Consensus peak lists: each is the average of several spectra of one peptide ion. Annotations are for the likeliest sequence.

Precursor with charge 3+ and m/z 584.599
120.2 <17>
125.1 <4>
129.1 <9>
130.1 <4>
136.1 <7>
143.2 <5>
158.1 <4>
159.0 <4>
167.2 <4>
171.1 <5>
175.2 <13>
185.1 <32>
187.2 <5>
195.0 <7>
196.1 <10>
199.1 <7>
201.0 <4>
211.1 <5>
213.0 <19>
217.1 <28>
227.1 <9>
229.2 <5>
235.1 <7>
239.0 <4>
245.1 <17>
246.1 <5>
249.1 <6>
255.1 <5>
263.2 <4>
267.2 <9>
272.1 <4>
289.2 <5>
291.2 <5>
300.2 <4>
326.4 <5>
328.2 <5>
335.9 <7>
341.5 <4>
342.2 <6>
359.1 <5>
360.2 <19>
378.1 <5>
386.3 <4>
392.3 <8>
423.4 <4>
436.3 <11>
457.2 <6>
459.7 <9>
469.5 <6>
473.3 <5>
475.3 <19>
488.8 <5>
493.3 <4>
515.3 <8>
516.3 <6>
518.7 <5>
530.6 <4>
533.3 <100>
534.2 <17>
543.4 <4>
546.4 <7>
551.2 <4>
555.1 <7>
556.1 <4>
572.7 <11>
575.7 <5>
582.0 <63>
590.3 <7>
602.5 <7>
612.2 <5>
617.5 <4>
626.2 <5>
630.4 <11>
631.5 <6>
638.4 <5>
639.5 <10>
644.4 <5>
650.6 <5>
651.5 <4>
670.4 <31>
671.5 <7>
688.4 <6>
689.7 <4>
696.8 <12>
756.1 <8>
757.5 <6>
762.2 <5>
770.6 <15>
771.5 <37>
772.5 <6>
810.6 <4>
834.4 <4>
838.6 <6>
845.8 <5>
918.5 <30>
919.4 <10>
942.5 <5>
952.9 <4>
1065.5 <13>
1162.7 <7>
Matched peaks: 175.2 y1, 289.2 y3, 436.3 y4, 533.3 y5, 267.2 y5²⁺, 670.4 y6, 771.5 y7, 386.3 y7²⁺, 918.5 y8, 459.7 y8²⁺, 1065.5 y9, 1162.7 y10, 582.0 y10²⁺, 639.5 y11²⁺, 696.8 y12²⁺, 770.6 y13²⁺, 213.0 b2, 360.2 b3, 475.3 b4, 590.3 b5, 834.4 b7, 158.1 y1-NH3, 515.3 y5-H2O, 630.4 y11-H2O²⁺, 196.1 b2-NH3, 342.2 b3-H2O, 457.2 b4-H2O, 185.1 a2, 120.2 imm(F), 534.2 y5 13C, 671.5 y6 13C, 772.5 y7 13C, 919.4 y8 13C
Proposed peptide: DPFDDPFFTHPFGGR
Chance of being right: 99%
Other contenders: none
Chemical formula: C83H106N20O23; Monoisotopic mass: 1750.7740 Da; Backbone bonds with an ion: 12 of 14; Residues whose order the peaks leave open: D1-P2

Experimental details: Organism of origin: Zea mays. Precursors were fragmented using HCD. Fragment m/z values are accurate only to about 0.5.